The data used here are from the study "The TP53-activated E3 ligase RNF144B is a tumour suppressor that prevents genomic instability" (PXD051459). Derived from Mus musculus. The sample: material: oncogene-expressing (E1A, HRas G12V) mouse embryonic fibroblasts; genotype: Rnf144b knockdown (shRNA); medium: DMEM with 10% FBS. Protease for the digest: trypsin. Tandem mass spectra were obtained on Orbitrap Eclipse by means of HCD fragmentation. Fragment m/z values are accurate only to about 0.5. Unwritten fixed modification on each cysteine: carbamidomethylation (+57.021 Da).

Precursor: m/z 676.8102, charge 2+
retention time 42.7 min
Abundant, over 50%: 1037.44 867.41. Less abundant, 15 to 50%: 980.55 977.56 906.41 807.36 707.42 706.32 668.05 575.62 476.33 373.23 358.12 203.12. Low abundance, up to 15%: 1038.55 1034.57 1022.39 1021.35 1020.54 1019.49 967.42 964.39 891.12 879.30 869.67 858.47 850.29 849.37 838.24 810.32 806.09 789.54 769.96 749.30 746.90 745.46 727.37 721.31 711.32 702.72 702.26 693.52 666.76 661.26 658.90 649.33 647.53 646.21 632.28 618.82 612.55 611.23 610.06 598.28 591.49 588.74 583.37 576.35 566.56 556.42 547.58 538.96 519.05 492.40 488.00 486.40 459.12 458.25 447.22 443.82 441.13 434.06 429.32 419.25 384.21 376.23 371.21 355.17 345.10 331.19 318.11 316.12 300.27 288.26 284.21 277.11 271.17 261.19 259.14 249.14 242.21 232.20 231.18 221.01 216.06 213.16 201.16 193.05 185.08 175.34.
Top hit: MALGICCAGTGNK
Confidence: 99%
Molecular formula: C53H93N17O18S3
Source protein: 26S proteasome non-ATPase regulatory subunit 1 (Psmd1, Q3TXS7)
Location: 654-666
Precursor neutral mass: 1351.606 Da
Cleavage: one end was not made by the enzyme
Fragment ions: 261.19 = y2 | 318.11 = y3 | 419.25 = y4 | 476.33 = y5 | 707.42 = y7 | 867.41 = y8 | 980.55 = y9 | 1037.44 = y10 | 203.12 = b2 | 316.12 = b3 | 373.23 = b4 | 486.40 = b5 | 1019.49 = y10-H2O | 185.08 = b2-H2O | 355.17 = b4-H2O | 288.26 = a3 | 906.41 = a9 | 458.25 = y5-H2O or a5 | 668.05 = p-H2O^2 | 1038.55 = y10 isotope